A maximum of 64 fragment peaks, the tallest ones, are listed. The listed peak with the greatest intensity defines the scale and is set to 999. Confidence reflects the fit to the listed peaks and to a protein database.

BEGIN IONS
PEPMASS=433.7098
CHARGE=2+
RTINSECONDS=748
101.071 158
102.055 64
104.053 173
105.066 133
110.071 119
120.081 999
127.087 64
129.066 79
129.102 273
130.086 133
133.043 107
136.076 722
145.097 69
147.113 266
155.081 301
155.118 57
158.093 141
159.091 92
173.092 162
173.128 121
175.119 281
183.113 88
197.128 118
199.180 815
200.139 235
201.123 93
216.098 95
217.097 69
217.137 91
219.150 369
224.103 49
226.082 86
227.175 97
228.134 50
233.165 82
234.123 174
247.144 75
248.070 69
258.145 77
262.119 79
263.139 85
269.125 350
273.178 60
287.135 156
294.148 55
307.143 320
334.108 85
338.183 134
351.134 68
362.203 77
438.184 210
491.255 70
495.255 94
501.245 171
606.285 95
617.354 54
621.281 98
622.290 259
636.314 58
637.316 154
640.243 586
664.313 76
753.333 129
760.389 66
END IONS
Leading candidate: LISDMC[Carbamidomethyl]K
How sure: probable
Modified residues: carbamidomethylation on C6; Formula: C35H63N9O12S2; Calculated monoisotopic mass: 865.4038 Da; Precursor error: +1.5 ppm; Matched intensity: 29%; Cleavages seen: 5 of 6
Fragment assignments:
m/z 104.053: imm(M)
m/z 129.102: y1-H2O
m/z 130.086: y1-NH3
m/z 133.043: imm(C(cam))
m/z 147.113: y1
m/z 199.180: a2
m/z 227.175: b2
m/z 307.143: y2
m/z 334.108: internal SDM
m/z 438.184: y3
m/z 640.243: y5
m/z 753.333: y6

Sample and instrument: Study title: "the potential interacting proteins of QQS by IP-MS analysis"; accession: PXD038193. The sample is from Arabidopsis thaliana. Recorded for this sample: material: anthers; time: flower stage 12-15; genotype: QQS overexpression (35S:QQS-Flag); extract: anti-FLAG immunoprecipitation. Cleavage enzyme: trypsin. Mass spectrometer: LTQ. Fragmentation method: HCD.